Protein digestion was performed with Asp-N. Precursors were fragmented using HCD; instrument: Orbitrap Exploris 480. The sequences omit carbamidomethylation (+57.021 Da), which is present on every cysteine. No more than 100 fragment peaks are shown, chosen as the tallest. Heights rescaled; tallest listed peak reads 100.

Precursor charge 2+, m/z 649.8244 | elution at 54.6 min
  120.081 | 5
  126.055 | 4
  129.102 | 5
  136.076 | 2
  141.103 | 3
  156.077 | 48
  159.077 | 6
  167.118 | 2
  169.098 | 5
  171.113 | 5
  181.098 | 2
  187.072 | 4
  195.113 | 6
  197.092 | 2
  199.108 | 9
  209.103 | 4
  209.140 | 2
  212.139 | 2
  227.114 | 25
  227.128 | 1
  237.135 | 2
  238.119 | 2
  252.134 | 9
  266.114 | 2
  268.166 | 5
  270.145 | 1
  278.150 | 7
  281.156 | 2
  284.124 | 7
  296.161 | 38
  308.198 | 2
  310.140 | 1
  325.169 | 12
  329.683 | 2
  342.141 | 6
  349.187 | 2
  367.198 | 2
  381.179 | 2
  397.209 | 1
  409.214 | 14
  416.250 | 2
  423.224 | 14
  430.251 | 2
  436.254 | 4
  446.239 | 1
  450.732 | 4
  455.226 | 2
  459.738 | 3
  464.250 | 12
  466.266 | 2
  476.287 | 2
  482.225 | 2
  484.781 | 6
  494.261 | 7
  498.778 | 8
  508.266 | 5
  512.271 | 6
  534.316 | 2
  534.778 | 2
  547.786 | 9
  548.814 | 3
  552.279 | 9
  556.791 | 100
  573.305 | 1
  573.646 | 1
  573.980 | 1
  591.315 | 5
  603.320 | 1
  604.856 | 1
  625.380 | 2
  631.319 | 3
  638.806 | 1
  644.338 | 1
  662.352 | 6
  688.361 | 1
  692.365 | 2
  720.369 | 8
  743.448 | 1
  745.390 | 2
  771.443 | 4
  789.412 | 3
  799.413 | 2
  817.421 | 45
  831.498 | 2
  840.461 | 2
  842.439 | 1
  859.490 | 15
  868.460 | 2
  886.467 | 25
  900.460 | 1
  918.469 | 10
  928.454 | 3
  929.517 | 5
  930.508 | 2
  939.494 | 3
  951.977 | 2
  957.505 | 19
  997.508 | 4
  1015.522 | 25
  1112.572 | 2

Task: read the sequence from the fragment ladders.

Precursor (2+) at m/z 649.8244: neutral mass 1297.634 Da.

Take water plus a proton (19.018) as the start and read the y series from the C-terminus:
y1 156.077: +137.059 = H
y2 227.114: +71.037 = A
y3 342.141: +115.027 = D
y4 455.226: +113.085 = L/I
y5 552.279: +97.053 = P
y7 720.369: +168.090 = a gap, perhaps A + P
y8 817.421: +97.052 = P
y9 918.469: +101.048 = T
y10 1015.522: +97.053 = P
y11 1112.572: +97.050 = P
Delta (MH+ - last y): 186.07 = a gap, perhaps W, or A + D, or E + G

b ions read from the N-terminal end; the starting point is a proton (1.007):
b? 187.072: +186.065 = a gap, perhaps W, or A + D, or E + G
b? 284.124: +97.052 = P
b? 381.179: +97.055 = P
b? 482.225: +101.046 = T
b? 957.505: +475.280 = a gap, not read here
MH+ minus water minus the last b ion: 323.13 = a gap, perhaps H + W

These singly charged ions give only part of the sequence: [186.065 Da]PPTP[168.090 Da]PLDAH. L is written for L/I.

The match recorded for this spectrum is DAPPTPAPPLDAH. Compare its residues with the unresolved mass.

The gap of 186.065 is DA, calculated 186.064.
The gap of 168.090 is AP, calculated 168.090.
Calculated mass 1297.630 Da; observed 1297.634 Da.

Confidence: confident, 99%
What each peak is:
* 141.103 = int AP-CO
* 156.077 = y1
* 159.077 = a2
* 167.118 = int PP-CO
* 169.098 = int AP
* 171.113 = int PT-CO
* 181.098 = int PT-H2O
* 187.072 = b2
* 195.113 = int PP
* 199.108 = int PT
* 209.103 = y2-H2O
* 227.114 = y2
* 252.134 = int TPA-H2O
* 266.114 = b3-H2O
* 270.145 = int TPA
* 278.150 = int PPT-H2O
* 284.124 = b3
* 296.161 = int PPT
* 308.198 = int PPL
* 325.169 = y6^2
* 342.141 = y3
* 367.198 = int APPT
* 381.179 = b4
* 397.209 = int PLDA
* 409.214 = y8^2
* 423.224 = int PPLD
* 450.732 = y9-H2O^2
* 455.226 = y4
* 459.738 = y9^2
* 464.250 = int PPTPA
* 476.287 = int PAPPL
* 482.225 = b5
* 494.261 = int PPLDA
* 508.266 = y10^2
* 547.786 = y11-H2O^2
* 552.279 = y5
* 556.791 = y11^2
* 591.315 = int PAPPLD
* 631.319 = y6-H2O
* 720.369 = y7
* 799.413 = y8-H2O
* 817.421 = y8
* 900.460 = y9-H2O
* 918.469 = y9
* 939.494 = b10-H2O
* 957.505 = b10
* 997.508 = y10-H2O
* 1015.522 = y10
* 1112.572 = y11